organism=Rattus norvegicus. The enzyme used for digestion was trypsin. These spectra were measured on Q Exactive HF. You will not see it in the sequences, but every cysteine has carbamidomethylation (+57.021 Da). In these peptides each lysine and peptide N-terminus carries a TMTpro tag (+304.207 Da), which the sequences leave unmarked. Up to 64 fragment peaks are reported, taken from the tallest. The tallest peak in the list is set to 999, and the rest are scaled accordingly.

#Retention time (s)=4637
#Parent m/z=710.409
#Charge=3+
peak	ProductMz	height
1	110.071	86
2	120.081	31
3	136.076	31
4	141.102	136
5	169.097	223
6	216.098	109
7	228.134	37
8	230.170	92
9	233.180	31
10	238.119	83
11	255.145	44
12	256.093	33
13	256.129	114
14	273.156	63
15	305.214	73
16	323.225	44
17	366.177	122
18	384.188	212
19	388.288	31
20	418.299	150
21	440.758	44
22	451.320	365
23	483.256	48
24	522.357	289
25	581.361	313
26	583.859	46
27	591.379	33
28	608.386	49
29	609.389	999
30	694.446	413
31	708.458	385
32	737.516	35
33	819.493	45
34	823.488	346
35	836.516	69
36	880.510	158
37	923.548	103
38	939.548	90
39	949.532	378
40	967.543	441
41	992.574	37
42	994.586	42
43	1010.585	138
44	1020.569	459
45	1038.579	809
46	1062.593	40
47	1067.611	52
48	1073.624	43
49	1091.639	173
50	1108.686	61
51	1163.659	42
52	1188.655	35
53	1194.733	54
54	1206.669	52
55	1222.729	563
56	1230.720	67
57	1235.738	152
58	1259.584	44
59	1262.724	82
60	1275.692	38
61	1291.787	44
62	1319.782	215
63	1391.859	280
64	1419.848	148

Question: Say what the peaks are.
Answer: 451.320 y1 +K | 522.357 y2 +A | 609.389 y3 +S | 708.458 y4 +V | 836.516 y5 +Q | 923.548 y6 +S | 994.586 y7 +A | 1091.639 y8 +P | 418.299 b1 +L | 581.361 b2 +Y | 694.446 b3 +L | 823.488 b4 +E | 880.510 b5 +G | 967.543 b6 +S | 1038.579 b7 +A | 1206.669 b9 +PA | 591.379 y3-H2O | 819.493 y5-NH3 | 1073.624 y8-H2O | 949.532 b6-H2O | 1020.569 b7-H2O | 1188.655 b9-H2O | 1275.692 b10-H2O | 939.548 a6 | 1010.585 a7 | 141.102 AP-CO internal | 169.097 AP internal | 216.098 SQ internal | 228.134 QV internal | 238.119 SAP-H2O internal | 256.129 SAP internal | 384.188 PASQ internal | 483.256 PASQV internal | 136.076 immonium Y | 305.214 cleaved tag

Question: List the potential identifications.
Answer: LYLEGSAPASQVSAK - 99%

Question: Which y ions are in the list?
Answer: y1, y2, y3, y4, y5, y6, y7 and y8.